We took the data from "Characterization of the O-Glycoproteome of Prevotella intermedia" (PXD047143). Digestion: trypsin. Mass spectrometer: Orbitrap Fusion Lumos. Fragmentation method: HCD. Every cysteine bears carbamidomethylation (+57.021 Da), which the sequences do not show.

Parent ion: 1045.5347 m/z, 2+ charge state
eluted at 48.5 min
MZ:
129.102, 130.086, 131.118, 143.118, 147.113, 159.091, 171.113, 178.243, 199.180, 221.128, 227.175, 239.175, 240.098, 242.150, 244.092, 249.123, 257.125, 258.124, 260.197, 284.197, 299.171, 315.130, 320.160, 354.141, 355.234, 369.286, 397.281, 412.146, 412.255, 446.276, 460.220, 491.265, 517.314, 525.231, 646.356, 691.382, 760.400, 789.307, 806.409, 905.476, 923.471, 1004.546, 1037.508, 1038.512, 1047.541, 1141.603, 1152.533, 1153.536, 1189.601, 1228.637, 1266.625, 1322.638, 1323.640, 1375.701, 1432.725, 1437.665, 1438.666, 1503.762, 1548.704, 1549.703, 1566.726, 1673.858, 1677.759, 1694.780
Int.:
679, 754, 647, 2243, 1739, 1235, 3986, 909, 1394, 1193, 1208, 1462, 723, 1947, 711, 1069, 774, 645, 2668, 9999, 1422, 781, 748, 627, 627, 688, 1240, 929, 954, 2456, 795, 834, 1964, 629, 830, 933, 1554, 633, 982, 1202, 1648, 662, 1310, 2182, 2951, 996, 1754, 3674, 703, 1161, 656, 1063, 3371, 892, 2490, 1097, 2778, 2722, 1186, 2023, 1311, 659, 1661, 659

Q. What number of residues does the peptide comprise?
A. 18 amino acid residues.

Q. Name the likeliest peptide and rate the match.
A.
* GILLQQDGIDNYNEAWLK (confident, 99%)

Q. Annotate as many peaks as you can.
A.
y1-H2O: 129.102
y1-NH3: 130.086
a2: 143.118
y1: 147.113
imm(W): 159.091
b2: 171.113
IL-CO internal: 199.180
IL internal: 227.175
LQ internal: 242.150
QD internal: 244.092
QQ internal: 257.125
AW internal: 258.124
y2: 260.197
b3: 284.197
NEA internal: 315.130
LLQ internal: 355.234
a4: 369.286
b4: 397.281
y3: 446.276
y4: 517.314
y5: 646.356
y6: 760.400
y7: 923.471
y8: 1037.508
y9: 1152.533
y11: 1322.638
y12: 1437.665
y13-NH3: 1548.704
y13-NH3 M+1: 1549.703

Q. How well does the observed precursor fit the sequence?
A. The m/z should be 1045.5313 in theory, so the error is +3.3 ppm.

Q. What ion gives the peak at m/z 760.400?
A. m/z 760.400 is identified as y6, representing the last 6 residues (NEAWLK), charge 1+.

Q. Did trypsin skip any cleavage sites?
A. No site was missed.

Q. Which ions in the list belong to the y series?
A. y1, y2, y3, y4, y5, y6, y7, y8, y9, y11 and y12.